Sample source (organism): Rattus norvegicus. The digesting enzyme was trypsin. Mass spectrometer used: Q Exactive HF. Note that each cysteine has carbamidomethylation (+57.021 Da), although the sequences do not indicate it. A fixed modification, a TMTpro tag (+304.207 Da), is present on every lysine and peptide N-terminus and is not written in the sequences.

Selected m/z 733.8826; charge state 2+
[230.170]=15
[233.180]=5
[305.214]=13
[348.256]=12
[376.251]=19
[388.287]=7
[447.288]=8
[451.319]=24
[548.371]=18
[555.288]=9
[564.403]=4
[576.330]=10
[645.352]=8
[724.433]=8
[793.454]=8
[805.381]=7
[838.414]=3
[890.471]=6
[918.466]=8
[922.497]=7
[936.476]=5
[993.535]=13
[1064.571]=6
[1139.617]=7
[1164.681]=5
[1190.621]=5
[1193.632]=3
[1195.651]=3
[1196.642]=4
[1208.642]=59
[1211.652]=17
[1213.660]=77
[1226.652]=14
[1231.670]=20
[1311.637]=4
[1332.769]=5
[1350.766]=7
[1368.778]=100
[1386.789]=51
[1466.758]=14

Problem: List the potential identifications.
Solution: AAES[+79.9663]CIK
Estimated confidence: 0.99

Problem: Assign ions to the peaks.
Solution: 305.214 is intact tag | 348.256 is a_1 | 376.251 is b_1 | 447.288 is b_2 | 451.319 is y_1 | 564.403 is y_2 | 576.330 is b_3 | 645.352 is b_4-H3PO4 | 724.433 is y_3 | 793.454 is y_4-H3PO4 | 805.381 is b_5-H3PO4 | 918.466 is b_6-H3PO4 | 922.497 is y_5-H3PO4 | 993.535 is y_6-H3PO4 | 1466.758 is precursor

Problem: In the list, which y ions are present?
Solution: y1, y2 and y3.

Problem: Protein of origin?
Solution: Cannabinoid receptor 1 (Cnr1, P20272), residues 446 to 452.

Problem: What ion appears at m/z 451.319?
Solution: m/z 451.319 = y_1; the last residue (K), charge 1+.